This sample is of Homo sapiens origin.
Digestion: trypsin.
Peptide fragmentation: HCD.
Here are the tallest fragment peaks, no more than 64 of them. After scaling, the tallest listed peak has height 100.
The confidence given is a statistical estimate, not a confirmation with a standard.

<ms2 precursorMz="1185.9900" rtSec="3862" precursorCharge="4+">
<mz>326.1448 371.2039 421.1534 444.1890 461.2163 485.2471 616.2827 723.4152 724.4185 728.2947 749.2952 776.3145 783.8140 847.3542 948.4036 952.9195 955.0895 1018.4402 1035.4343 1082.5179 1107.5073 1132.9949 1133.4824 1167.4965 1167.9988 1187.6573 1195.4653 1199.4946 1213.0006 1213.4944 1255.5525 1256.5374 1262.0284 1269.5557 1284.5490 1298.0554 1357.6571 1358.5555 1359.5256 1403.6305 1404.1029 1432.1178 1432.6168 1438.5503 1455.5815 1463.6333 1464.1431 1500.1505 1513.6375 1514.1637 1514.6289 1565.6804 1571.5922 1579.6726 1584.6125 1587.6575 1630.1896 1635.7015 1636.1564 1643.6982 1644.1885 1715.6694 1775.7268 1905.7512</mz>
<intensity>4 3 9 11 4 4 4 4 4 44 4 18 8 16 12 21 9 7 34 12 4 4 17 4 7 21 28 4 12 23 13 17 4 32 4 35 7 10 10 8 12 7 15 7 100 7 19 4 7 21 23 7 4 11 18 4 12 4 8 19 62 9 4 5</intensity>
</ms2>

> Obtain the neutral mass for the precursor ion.
The neutral mass is 4739.931 Da, from (m/z − 1.00728) × 4.

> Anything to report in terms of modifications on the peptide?
Affirmative: carbamidomethylation on C4, carbamidomethylation on C7, carbamidomethylation on C11, carbamidomethylation on C19, carbamidomethylation on C30 and carbamidomethylation on C34.

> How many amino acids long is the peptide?
Residue count: 39.

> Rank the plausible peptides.
- LTTC[Carbamidomethyl]TGC[Carbamidomethyl]RTQC[Carbamidomethyl]RFFDMTQC[Carbamidomethyl]IGPNGYMEPYC[Carbamidomethyl]STAC[Carbamidomethyl]MNSHK, probability 0.99

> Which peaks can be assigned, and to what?
* 326.1448 = int. GPNG
* 371.2039 = y3
* 421.1534 = int. PYC[Carbamidomethyl]
* 485.2471 = y4
* 616.2827 = y5
* 728.2947 = y12++
* 776.3145 = y6
* 783.8140 = y13-H2O++
* 847.3542 = y7
* 948.4036 = y8
* 952.9195 = b15++
* 955.0895 = b24+++
* 1018.4402 = b16++
* 1035.4343 = y9
* 1132.9949 = b18++
* 1195.4653 = y10
* 1213.0006 = b19++
* 1213.4944 = b19++ M+1
* 1269.5557 = b20++
* 1298.0554 = b21++
* 1358.5555 = y11
* 1403.6305 = b23++
* 1432.1178 = b24++
* 1432.6168 = b24++ M+1
* 1438.5503 = y12-NH3
* 1455.5815 = y12
* 1513.6375 = b25++
* 1584.6125 = y13
* 1643.6982 = b27++
* 1644.1885 = b27++ M+1
* 1715.6694 = y14

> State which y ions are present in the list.
y3, y4, y5, y6, y7, y8, y9, y10, y11, y12, y13 and y14.

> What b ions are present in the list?
b15, b16, b18, b19, b20, b21, b23, b24, b25 and b27.

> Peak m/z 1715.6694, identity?
m/z 1715.6694: y14, the last 14 residues (MEPYCSTACMNSHK), charge 1+.